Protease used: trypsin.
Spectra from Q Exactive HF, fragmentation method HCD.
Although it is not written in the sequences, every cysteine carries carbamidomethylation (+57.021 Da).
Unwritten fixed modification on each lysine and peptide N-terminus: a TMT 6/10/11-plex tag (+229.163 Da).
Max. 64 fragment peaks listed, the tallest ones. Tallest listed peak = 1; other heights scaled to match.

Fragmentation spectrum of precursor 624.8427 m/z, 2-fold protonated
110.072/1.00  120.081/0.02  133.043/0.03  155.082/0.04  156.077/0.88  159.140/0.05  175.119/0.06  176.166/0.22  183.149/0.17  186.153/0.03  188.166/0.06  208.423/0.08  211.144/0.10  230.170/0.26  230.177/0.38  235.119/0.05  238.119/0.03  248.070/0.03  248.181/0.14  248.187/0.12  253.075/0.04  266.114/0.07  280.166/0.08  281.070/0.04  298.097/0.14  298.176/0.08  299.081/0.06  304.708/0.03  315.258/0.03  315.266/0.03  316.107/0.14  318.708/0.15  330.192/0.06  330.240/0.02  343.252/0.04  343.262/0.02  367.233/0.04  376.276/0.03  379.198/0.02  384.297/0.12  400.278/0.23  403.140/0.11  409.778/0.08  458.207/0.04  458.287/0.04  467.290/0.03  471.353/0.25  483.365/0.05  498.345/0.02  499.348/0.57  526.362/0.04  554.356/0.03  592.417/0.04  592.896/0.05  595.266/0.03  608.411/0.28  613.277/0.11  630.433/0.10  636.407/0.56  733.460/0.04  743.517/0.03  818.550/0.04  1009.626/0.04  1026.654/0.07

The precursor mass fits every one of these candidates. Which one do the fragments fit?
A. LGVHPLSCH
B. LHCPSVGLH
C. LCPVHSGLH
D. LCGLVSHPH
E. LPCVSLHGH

Choice A, LGVHPLSCH.

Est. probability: 0.99
Explained peaks:
| m/z | ion |
|---|---|
| 110.072 | imm H |
| 133.043 | imm C(cam) |
| 156.077 | y1 |
| 183.149 | internal PL-CO |
| 211.144 | internal PL |
| 230.170 | intact tag |
| 235.119 | internal HP |
| 248.070 | internal SC |
| 280.166 | internal PLS-H2O |
| 298.097 | y2-H2O |
| 298.176 | internal PLS |
| 315.258 | a1 |
| 316.107 | y2 |
| 318.708 | b4++ |
| 343.252 | b1 |
| 367.233 | b5++ |
| 400.278 | b2 |
| 403.140 | y3 |
| 458.207 | internal PLSC |
| 458.287 | b7-H2O++ |
| 467.290 | b7++ |
| 471.353 | a3 |
| 499.348 | b3 |
| 595.266 | y5-H2O |
| 608.411 | a4 |
| 613.277 | y5 |
| 636.407 | b4 |
| 733.460 | b5 |